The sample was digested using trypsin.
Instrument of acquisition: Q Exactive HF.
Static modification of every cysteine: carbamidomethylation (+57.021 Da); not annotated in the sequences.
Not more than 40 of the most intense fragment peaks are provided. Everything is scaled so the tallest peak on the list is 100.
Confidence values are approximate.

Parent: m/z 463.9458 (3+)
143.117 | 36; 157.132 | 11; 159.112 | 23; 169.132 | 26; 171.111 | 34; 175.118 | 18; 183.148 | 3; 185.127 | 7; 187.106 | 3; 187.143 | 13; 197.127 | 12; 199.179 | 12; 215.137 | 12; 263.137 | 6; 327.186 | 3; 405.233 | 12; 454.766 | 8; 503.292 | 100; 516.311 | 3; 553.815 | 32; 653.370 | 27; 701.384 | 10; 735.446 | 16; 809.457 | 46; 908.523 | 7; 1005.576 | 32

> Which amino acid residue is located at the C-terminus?
Arginine, R.

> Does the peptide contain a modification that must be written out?
No modifications to list.

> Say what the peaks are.
143.117 a2, 157.132 int. AI-CO, 169.132 int. PV-CO, 171.111 b2, 175.118 y1, 185.127 int. AI, 187.143 int. IT-CO, 197.127 int. PV, 215.137 int. IT, 327.186 y5^2, 405.233 y7^2, 454.766 y8^2, 503.292 y9^2, 516.311 y4, 553.815 y10^2, 653.370 y5, 809.457 y7, 908.523 y8, 1005.576 y9

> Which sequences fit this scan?
VAITPVGVHELVR 99%